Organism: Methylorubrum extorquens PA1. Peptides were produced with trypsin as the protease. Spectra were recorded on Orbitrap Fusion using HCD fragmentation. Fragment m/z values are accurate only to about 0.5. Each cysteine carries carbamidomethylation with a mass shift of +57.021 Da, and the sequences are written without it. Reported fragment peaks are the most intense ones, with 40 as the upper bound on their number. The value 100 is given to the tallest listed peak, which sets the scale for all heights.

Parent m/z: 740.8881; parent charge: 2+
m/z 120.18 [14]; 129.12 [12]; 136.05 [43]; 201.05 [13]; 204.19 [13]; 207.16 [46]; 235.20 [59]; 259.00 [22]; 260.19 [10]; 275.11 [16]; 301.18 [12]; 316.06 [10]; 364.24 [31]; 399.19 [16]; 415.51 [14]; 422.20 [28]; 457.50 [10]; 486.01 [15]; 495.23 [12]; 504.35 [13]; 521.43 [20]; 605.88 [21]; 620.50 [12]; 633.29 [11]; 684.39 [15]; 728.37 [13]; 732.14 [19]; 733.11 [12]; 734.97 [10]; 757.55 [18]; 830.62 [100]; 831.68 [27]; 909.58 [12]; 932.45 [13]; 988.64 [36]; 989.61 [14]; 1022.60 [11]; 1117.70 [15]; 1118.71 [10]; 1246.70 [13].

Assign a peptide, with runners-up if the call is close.
1) YAEEGTPLVVFAGK (0.99)

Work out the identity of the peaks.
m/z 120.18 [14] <immonium F>; 129.12 [12] <n/a>; 136.05 [43] <n/a>; 201.05 [13] <n/a>; 204.19 [13] <y2>; 207.16 [46] <a2>; 235.20 [59] <b2>; 259.00 [22] <n/a>; 260.19 [10] <n/a>; 275.11 [16] <y3>; 301.18 [12] <n/a>; 316.06 [10] <n/a>; 364.24 [31] <b3>; 399.19 [16] <n/a>; 415.51 [14] <n/a>; 422.20 [28] <y4>; 457.50 [10] <y9-H2O++>; 486.01 [15] <y10-H2O++>; 495.23 [12] <n/a>; 504.35 [13] <y5-NH3>; 521.43 [20] <y5>; 605.88 [21] <n/a>; 620.50 [12] <y6>; 633.29 [11] <b6-H2O>; 684.39 [15] <n/a>; 728.37 [13] <n/a>; 732.14 [19] <precursor-H2O++>; 733.11 [12] <n/a>; 734.97 [10] <n/a>; 757.55 [18] <n/a>; 830.62 [100] <y8>; 831.68 [27] <y8 M+1>; 909.58 [12] <n/a>; 932.45 [13] <n/a>; 988.64 [36] <y10>; 989.61 [14] <y10 M+1>; 1022.60 [11] <n/a>; 1117.70 [15] <y11>; 1118.71 [10] <y11 M+1>; 1246.70 [13] <y12>.

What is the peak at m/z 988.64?
m/z 988.64 is assigned as y10, that is, the last 10 residues (GTPLVVFAGK), charge 1+.